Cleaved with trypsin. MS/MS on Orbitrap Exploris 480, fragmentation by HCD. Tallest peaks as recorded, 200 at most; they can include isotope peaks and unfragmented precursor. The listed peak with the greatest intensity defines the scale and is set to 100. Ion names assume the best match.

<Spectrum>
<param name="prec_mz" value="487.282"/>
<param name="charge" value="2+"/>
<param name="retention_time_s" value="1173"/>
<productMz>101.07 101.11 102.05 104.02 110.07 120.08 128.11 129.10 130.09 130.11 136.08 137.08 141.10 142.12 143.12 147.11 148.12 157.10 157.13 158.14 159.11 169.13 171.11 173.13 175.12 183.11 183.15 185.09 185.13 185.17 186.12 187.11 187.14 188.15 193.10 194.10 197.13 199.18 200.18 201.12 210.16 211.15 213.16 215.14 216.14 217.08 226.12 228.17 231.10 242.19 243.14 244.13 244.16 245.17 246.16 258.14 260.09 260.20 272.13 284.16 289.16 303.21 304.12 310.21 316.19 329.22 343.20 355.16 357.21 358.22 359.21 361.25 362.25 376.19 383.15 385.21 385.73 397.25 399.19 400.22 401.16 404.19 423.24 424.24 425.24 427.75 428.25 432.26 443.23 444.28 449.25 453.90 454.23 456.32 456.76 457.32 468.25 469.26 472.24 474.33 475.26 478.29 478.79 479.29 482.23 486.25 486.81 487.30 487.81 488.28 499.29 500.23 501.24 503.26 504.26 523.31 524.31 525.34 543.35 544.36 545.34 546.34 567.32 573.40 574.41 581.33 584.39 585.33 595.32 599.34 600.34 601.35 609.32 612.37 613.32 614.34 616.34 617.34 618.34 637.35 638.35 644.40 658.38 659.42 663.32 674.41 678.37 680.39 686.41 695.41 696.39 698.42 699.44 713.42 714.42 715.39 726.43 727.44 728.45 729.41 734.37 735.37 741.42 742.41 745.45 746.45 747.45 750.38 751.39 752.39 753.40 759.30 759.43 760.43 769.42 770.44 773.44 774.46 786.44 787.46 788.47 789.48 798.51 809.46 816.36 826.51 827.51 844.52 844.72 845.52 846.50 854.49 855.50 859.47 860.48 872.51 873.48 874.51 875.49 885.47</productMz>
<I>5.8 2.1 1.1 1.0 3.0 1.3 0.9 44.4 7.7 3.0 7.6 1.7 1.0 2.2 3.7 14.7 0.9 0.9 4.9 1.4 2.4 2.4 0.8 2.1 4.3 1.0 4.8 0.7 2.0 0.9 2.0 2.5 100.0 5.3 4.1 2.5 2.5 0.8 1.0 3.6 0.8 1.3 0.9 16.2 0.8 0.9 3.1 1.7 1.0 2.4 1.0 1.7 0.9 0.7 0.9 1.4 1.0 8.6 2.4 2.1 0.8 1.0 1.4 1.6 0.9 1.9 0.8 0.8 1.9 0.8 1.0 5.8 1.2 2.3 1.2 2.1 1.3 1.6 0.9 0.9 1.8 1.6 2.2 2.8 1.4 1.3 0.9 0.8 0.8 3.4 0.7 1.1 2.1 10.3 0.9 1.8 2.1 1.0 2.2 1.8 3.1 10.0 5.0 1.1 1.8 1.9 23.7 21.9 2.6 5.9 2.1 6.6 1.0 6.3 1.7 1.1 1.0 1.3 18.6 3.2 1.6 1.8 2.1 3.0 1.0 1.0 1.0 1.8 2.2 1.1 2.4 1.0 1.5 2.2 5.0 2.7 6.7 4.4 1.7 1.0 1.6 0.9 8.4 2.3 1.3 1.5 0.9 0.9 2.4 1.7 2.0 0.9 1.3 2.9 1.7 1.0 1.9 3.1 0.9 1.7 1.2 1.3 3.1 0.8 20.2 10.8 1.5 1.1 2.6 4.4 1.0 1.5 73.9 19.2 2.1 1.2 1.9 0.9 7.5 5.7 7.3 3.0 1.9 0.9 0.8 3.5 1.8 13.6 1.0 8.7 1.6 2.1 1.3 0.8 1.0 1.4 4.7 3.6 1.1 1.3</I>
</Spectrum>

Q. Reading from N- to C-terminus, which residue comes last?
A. Lysine, symbol K.

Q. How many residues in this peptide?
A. Residues: 9.

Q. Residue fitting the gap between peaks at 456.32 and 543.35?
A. The gap is 87.03, which matches serine (S), residue mass 87.03.

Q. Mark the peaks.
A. 147.11 y1 +K, 260.20 y2 +L, 456.32 y4 +PV, 543.35 y5 +S, 658.38 y6 +D, 759.43 y7 +T, 872.51 y8 +I, 215.14 b2 +TI, 316.19 b3 +T, 129.10 y1-H2O, 130.09 y1-NH3, 242.19 y2-H2O, 525.34 y5-H2O, 741.42 y7-H2O, 427.75 y8-H2O++, 197.13 b2-H2O, 500.23 b5-H2O, 187.14 a2, 157.10 internal SP-CO, 185.09 internal SP, 185.17 internal VL-CO, 213.16 internal VL, 217.08 internal TD, 284.16 internal SPV, 304.12 internal TDS, 310.21 internal PVL, 397.25 internal SPVL, 399.19 internal DSPV, 401.16 internal TDSP, 101.11 Imm-K, 130.11 y1-H2O iso1, 148.12 y1 iso1, 188.15 a2 iso1, 216.14 b2 iso1, 428.25 y8-H2O++ iso1, 501.24 b5-H2O iso1, 544.36 y5 iso1, 760.43 y7 iso1

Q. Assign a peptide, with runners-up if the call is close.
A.
1) TITDSPVLK	high

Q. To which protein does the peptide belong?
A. Phytoene desaturase (Celly_0458, F0R9H1, Cellulophaga lytica), residues 238 to 246.

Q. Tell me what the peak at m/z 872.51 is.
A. The peak at m/z 872.51 is the ion y8, which here means the last 8 residues (ITDSPVLK), charge 1+.